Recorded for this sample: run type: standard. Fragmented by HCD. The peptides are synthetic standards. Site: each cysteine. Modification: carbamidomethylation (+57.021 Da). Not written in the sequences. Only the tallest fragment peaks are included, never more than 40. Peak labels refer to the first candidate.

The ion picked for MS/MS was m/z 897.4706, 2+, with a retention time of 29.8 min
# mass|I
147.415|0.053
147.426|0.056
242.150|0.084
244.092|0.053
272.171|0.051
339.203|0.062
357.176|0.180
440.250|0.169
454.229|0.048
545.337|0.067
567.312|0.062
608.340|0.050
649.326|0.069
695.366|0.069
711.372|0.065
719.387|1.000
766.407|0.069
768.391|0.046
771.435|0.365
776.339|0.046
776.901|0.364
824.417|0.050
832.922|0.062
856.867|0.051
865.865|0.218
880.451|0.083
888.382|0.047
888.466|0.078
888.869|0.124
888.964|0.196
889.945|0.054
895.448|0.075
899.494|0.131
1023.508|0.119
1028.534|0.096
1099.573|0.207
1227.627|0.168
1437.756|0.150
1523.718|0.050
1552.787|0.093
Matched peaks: y12++ 719.39, y6 771.44, y13++ 776.90, y9 1099.57, precursor-NH3++ 888.96, b3 357.18, y10 1227.63, y12 1437.76, y7 899.49, b9 1023.51, y8 1028.53, y13 1552.79, b2 242.15, precursor-H2O++ 888.47, b8 895.45, b6 695.37, b7 766.41, y4 545.34, b5 567.31, internal PIQ 339.20, internal QD 244.09, b14++ 824.42, b4 454.23, y13-NH3++ 768.39
Best match: LQDPIQAEQPELREK
Match probability: 99%
Mods: none | Calculated monoisotopic mass: 1792.9319 Da | Precursor mass error: -2.9 ppm | Share of listed intensity explained: 75% | Backbone bonds with an ion: 10 of 14 | Observed mass: 1792.927 Da | Order not fixed by the main ion series: L1-Q2, P10-E11, L12-E14